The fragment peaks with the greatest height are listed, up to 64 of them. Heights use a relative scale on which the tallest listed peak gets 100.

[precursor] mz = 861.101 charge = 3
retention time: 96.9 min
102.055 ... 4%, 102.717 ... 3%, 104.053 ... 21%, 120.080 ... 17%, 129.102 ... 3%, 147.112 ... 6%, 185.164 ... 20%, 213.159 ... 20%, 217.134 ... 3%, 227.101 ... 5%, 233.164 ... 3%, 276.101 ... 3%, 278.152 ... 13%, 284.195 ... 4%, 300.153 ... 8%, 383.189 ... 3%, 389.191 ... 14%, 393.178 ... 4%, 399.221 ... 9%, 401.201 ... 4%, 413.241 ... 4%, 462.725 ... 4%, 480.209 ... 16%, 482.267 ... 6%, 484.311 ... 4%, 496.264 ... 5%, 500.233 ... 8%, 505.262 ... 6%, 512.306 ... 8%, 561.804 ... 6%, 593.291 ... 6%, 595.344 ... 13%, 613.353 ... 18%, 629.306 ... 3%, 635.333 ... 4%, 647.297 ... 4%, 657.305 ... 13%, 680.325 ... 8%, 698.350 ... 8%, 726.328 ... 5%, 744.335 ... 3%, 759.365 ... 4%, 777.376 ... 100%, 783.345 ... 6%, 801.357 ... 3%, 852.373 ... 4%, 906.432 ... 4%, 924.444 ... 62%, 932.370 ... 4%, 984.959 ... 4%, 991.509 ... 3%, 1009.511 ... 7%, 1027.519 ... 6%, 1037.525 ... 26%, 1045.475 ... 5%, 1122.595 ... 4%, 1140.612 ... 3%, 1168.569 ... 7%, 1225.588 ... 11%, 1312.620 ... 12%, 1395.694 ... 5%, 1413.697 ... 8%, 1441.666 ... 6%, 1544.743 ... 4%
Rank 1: VLADLTPESTLESGMLFPSISDMK 99%
Modified residues: none
Chemical formula: C113H185N25O39S2
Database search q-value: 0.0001
Precursor neutral mass: 2580.281 Da
Annotation: 147.112 -> y1 | 278.152 -> y2 | 393.178 -> y3 | 480.209 -> y4 | 593.291 -> y5 | 680.325 -> y6 | 777.376 -> y7 | 389.191 -> y7++ | 924.444 -> y8 | 462.725 -> y8++ | 1037.525 -> y9 | 1168.569 -> y10 | 1225.588 -> y11 | 1312.620 -> y12 | 1441.666 -> y13 | 984.959 -> y18++ | 213.159 -> b2 | 284.195 -> b3 | 399.221 -> b4 | 512.306 -> b5 | 613.353 -> b6 | 1027.519 -> b10 | 1140.612 -> b11 | 1413.697 -> b14 | 1544.743 -> b15 | 129.102 -> y1-H2O | 759.365 -> y7-H2O | 906.432 -> y8-H2O | 595.344 -> b6-H2O | 1009.511 -> b10-H2O | 1122.595 -> b11-H2O | 1395.694 -> b14-H2O | 185.164 -> a2 | 484.311 -> a5 | 227.101 -> int(PE) | 276.101 -> int(SGM) | 300.153 -> int(LAD) | 401.201 -> int(ADLT) | 500.233 -> int(PSISD) | 657.305 -> int(PESTLE) | 102.055 -> immonium E | 104.053 -> immonium M | 120.080 -> immonium F

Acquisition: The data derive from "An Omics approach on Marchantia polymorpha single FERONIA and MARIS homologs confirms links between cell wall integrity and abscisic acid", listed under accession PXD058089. The sample is from Marchantia polymorpha. Protein digestion was performed with trypsin. Fragmentation by HCD; spectra measured on Q Exactive Plus.